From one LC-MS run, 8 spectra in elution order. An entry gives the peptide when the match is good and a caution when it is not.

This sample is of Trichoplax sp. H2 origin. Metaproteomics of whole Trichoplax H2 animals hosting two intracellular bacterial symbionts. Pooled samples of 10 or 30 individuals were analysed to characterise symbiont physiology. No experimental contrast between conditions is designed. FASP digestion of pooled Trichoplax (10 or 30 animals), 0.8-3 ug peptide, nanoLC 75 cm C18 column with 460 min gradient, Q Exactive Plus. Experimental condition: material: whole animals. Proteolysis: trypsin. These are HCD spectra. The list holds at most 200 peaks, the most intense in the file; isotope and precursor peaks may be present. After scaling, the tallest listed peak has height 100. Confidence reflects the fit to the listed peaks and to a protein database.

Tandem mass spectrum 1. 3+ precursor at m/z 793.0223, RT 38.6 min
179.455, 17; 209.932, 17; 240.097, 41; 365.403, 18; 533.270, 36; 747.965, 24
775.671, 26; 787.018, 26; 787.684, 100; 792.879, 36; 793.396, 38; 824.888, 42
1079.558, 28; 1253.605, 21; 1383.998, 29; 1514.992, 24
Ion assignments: 824.888: y18 2+ | 240.097: b2-NH3 | 533.270: y6 | 1079.558: y11 | 787.018: precursor-H2O 3+ | 1253.605: y13
Ranked matches:
#1 QQENNN(deam)GGGSHSSPNVHVGSQGGK (0.50)
#2 none of these (0.50)
Measured neutral mass: 2376.045 Da

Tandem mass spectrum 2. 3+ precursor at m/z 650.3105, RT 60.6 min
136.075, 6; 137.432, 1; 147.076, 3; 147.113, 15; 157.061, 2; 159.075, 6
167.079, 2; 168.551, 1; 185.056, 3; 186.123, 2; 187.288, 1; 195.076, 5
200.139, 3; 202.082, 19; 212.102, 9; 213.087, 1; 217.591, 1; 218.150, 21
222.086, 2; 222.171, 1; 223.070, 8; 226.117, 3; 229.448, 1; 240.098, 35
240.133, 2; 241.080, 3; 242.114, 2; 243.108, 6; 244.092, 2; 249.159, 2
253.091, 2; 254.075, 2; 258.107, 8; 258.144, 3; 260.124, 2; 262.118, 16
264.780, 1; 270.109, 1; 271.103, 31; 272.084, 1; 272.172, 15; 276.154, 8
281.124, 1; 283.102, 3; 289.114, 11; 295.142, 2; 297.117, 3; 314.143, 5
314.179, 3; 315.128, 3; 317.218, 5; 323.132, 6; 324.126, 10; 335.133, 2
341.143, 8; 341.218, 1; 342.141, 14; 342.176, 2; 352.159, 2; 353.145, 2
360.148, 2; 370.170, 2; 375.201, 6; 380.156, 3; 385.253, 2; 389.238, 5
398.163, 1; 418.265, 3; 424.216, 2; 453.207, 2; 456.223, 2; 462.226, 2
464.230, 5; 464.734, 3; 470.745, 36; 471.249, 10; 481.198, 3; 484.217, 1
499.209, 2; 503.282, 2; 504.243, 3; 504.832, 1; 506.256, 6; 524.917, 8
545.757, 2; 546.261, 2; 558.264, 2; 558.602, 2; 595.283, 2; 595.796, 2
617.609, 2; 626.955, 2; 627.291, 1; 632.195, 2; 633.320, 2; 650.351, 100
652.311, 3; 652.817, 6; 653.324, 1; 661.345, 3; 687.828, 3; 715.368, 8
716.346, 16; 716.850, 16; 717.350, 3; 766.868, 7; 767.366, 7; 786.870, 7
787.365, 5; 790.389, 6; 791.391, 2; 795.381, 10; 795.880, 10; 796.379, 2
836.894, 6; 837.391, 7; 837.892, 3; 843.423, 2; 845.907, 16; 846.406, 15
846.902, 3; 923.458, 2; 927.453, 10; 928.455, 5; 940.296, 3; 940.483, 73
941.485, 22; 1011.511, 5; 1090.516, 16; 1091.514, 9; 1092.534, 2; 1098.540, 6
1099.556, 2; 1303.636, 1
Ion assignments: 240.098: b2-H2O | 218.150: y2 | 1090.516: y9 | 845.907: y16 2+ | 716.850: y13 2+ 13C | 716.346: y13 2+ | 147.113: y1 | 846.406: y16 2+ 13C | 795.880: y15 2+ 13C | 927.453: y8 | 795.381: y15 2+ | 1091.514: y9 13C | 258.107: b2 | 341.143: b3-H2O | 766.868: y14 2+ | 837.391: y16-NH3 2+ | 767.366: y14 2+ 13C | 786.870: y15-NH3 2+ | 790.389: y7 | 136.075: imm(Y) | 652.817: y11 2+ 13C | 243.108: internal-GAN | 836.894: y16-H2O 2+ | 928.455: y8 13C | 464.230: y8 2+ | 317.218: y3 | 787.365: y15-NH3 2+ 13C | 661.345: y6 | 837.892: y16-NH3 2+ 13C | 200.139: y2-H2O | 687.828: y12 2+ | 418.265: y4 | 241.080: b2-NH3 | 717.350: y13 2+ 13C2 | 464.734: y8 2+ 13C | 652.311: y11 2+ | 846.902: y16 2+ 13C2 | 796.379: y15 2+ 13C2 | 242.114: internal-TGT-H2O | 545.757: y9 2+ | 546.261: y9 2+ 13C | 342.176: internal-GANV | 791.391: y7 13C | 260.124: internal-TGT | 499.209: b5-H2O | 1303.636: y11 | 653.324: y11 2+ 13C2 | 398.163: b4-H2O
Ranked matches:
#1 EQTGTGANVYHENETVAK isolated at M+1 (0.90)
Calculated mass: 1946.8970 Da; Cleavages seen: 14 of 17; Source protein: Vacuolar protein sorting-associated protein 26 (TRIADDRAFT_63173, B3RKP8); Measured neutral mass: 1947.910 Da (M+1 peak)

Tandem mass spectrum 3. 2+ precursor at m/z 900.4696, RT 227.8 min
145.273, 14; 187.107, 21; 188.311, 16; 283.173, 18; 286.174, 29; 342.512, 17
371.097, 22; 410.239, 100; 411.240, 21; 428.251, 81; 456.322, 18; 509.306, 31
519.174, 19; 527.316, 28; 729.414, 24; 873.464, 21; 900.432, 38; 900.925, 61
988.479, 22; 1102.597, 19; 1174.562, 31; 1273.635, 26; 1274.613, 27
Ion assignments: 410.239: b5-H2O | 428.251: b5 | 509.306: b6-H2O | 1174.562: y12 | 286.174: b3 | 527.316: b6 | 1273.635: y13 | 729.414: y7 | 988.479: y10 | 873.464: y9 | 411.240: b5-H2O 13C | 187.107: b2
Ranked matches:
#1 SVVAAVVGEN(deam)GSPIDASVK (0.90)
Calculated mass: 1798.9313 Da; Mass error: -3.7 ppm; Cleavages seen: 8 of 18; Source protein: GyrI-like small molecule binding domain-containing protein (TRIADDRAFT_53491, B3RPD1); Measured neutral mass: 1798.925 Da

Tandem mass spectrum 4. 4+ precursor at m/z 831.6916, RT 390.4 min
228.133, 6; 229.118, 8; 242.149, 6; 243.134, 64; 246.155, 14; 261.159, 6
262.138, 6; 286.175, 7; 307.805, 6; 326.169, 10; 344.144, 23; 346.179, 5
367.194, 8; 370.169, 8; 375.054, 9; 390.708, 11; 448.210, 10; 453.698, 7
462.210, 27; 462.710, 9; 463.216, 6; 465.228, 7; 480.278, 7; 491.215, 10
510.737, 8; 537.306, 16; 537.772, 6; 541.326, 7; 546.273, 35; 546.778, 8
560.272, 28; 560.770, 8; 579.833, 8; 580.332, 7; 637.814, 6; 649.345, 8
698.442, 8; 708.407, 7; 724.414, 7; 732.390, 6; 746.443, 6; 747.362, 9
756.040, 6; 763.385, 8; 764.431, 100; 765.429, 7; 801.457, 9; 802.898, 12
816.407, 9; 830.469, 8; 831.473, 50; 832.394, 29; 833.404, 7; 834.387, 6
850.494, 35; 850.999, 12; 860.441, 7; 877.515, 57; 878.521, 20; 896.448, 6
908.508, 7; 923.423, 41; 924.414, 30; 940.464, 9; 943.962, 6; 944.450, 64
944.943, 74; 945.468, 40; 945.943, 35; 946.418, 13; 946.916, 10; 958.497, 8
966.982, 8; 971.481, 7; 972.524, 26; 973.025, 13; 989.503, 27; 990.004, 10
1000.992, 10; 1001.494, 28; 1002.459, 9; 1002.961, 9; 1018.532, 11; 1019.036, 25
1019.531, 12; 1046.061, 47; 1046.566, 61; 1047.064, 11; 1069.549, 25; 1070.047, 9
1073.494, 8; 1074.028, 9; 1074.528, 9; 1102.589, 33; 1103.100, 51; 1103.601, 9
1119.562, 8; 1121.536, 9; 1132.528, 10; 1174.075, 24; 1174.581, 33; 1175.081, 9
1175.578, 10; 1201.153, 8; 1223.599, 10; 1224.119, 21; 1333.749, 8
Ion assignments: 764.431: y8 | 1046.566: y20 2+ 13C | 877.515: y9 | 1103.100: y21 2+ 13C | 1046.061: y20 2+ | 923.423: b9 | 850.494: y17 2+ | 1102.589: y21 2+ | 1174.581: b22 2+ 13C | 560.272: b11 2+ | 989.503: b18 2+ | 462.210: b9 2+ | 972.524: y19 2+ | 1174.075: b22 2+ | 344.144: internal-EDV | 878.521: y9 13C | 537.306: y5 | 973.025: y19 2+ 13C | 850.999: y17 2+ 13C | 1047.064: y20 2+ 13C2 | 1223.599: b23 2+ | 491.215: internal-FEDV | 1175.578: b22 2+ 13C3 | 990.004: b18 2+ 13C | 1002.459: b10-H2O | 1103.601: y21 2+ 13C2 | 1175.081: b22 2+ 13C2 | 462.710: b9 2+ 13C | 649.345: b7 | 367.194: y3 | 763.385: b8 | 370.169: internal-PASN | 510.737: b10 2+ | 560.770: b11 2+ 13C | 765.429: y8 13C | 453.698: b9-NH3 2+ | 480.278: y4 | 463.216: b9 2+ 13C2 | 228.133: internal-IGG
Ranked matches:
#1 LGQHAAANC(cam)PVIFEDVRVPASNVIGGIGLGYK isolated at M+1 (0.90)
Calculated mass: 3321.7292 Da; Cleavages seen: 15 of 31; Source protein: Short/branched chain specific acyl-CoA dehydrogenase, mitochondrial (TRIADDRAFT_19851, B3RK82); Measured neutral mass: 3322.737 Da (M+1 peak)

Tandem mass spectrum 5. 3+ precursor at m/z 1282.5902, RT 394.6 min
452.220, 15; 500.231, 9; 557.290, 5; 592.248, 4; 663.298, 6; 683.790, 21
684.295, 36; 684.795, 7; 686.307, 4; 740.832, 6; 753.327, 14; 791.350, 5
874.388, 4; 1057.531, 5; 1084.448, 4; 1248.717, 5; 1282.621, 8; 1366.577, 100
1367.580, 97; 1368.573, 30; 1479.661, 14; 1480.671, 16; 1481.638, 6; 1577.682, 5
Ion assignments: 1366.577: y11 | 1367.580: y11 13C | 684.295: y11 2+ 13C | 1368.573: y11 13C2 | 683.790: y11 2+ | 1480.671: y12 13C | 452.220: y3 | 1479.661: y12 | 753.327: y5 | 500.231: b4 | 684.795: y11 2+ 13C2 | 1481.638: b13 | 663.298: b5 | 791.350: b6 | 1577.682: b14-NH3 | 874.388: b7-H2O
Ranked matches:
#1 LQEEYQTN(deam)GTC(cam)VGLDLVSGDAIIPADC(cam)GIWDNYR isolated at M+2 (0.55)
#2 none of these (0.45)
Measured neutral mass: 3844.749 Da (M+2 peak)

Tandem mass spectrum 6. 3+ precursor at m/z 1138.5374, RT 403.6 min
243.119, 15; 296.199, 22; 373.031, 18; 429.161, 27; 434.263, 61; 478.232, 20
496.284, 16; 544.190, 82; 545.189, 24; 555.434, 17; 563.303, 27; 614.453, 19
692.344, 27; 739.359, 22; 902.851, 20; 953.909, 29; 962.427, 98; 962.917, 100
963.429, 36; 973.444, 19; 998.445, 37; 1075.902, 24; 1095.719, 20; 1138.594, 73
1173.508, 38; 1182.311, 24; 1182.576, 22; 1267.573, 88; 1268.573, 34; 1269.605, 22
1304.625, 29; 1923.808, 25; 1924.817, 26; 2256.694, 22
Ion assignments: 962.427: y17 2+ | 1267.573: y11 | 544.190: internal-PSEDD | 434.263: y4 | 1173.508: b11-H2O | 1268.573: y11 13C | 1304.625: b12 | 953.909: y17-NH3 2+ | 429.161: internal-PSED | 692.344: y6 | 563.303: y5 | 1924.817: y17 13C | 1923.808: y17 | 545.189: internal-PSEDD 13C | 739.359: b7 | 973.444: b9
Ranked matches:
#1 VQADDPISFMSIIAPSEDDLGENQFEESLSK isolated at M+2 (0.90)
Calculated mass: 3410.5712 Da; Cleavages seen: 8 of 30; Source protein: Coatomer subunit beta (TRIADDRAFT_22765, B3RRM9); Measured neutral mass: 3412.590 Da (M+2 peak)

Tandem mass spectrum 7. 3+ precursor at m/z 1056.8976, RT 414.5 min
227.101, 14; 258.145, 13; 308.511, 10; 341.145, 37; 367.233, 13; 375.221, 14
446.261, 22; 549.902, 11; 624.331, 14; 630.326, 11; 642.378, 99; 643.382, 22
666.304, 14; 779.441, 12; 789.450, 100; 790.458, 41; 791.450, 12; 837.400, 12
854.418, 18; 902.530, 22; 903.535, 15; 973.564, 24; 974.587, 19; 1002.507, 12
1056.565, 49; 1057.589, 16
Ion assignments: 789.450: y7 | 642.378: y6 | 790.458: y7 13C | 341.145: internal-PEN | 973.564: y9 | 446.261: y4 | 902.530: y8 | 643.382: y6 13C | 854.418: b8 | 903.535: y8 13C | 624.331: internal-PENLAV | 227.101: internal-PE | 666.304: b6-H2O | 375.221: y3 | 367.233: internal-PVAV | 258.145: y2-H2O | 837.400: b8-NH3
Ranked matches:
#1 ETPENLAVFPALLQQVDEAQAIFPVAVEK isolated at M+2 (0.90)
Calculated mass: 3165.6598 Da; Cleavages seen: 7 of 28; Source protein: AB hydrolase-1 domain-containing protein (TRIADDRAFT_55364, B3RUP5); Measured neutral mass: 3167.671 Da (M+2 peak)

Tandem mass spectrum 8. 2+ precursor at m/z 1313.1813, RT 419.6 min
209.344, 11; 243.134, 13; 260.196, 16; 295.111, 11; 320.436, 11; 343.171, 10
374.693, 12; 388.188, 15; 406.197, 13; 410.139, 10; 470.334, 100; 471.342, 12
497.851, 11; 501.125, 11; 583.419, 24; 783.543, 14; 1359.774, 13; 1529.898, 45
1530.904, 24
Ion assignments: 470.334: y4 | 1529.898: y14 | 583.419: y5 | 1530.904: y14 13C | 260.196: y2 | 388.188: b3-H2O | 783.543: y7 | 406.197: b3 | 1359.774: y12 | 243.134: b2 | 295.111: internal-YM | 410.139: internal-YMD
Ranked matches:
#1 ELYMDQSDIGLNSLFDTVLPIIK isolated at M+1 (0.90)
Calculated mass: 2623.3455 Da; Cleavages seen: 8 of 22; Measured neutral mass: 2624.348 Da (M+1 peak)